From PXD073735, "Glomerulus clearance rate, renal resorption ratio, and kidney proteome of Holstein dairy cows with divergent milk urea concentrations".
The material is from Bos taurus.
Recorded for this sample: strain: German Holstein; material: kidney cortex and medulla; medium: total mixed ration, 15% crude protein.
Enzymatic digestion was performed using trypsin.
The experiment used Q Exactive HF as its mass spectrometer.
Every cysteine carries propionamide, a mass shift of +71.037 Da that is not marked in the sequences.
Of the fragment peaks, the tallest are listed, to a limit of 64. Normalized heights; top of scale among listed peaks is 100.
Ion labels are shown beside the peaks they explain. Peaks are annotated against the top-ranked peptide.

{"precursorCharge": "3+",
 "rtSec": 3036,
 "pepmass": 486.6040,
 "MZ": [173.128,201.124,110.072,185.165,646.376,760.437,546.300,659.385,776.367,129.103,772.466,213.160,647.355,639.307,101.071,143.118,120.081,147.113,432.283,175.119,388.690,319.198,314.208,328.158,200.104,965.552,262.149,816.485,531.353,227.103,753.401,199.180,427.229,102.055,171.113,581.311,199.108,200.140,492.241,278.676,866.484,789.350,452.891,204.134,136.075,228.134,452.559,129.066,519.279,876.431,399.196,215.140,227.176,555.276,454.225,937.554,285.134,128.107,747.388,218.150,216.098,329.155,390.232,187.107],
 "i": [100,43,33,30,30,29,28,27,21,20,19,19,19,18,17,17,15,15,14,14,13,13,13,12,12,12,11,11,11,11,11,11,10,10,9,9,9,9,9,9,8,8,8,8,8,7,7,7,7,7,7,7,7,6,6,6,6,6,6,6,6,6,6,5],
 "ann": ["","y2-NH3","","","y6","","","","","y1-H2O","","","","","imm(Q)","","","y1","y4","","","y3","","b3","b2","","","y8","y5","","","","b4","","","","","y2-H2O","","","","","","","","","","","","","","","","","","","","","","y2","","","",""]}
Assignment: AQQVSQGLDVLTAK, probability 99%
PTMs: none | Calculated mass: 1456.7886 Da | Share of listed intensity explained: 25% | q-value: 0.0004 | Source protein: Vinculin (VCL, A0ABI0NNT6) | Taxon: Bos taurus | Neutral mass: 1456.790 Da
Probably co-isolated: SLLLSVNAR (2+, m/z 486.80): y1 175.119, b3 314.208, y5 546.300, y6 659.385, y7 772.466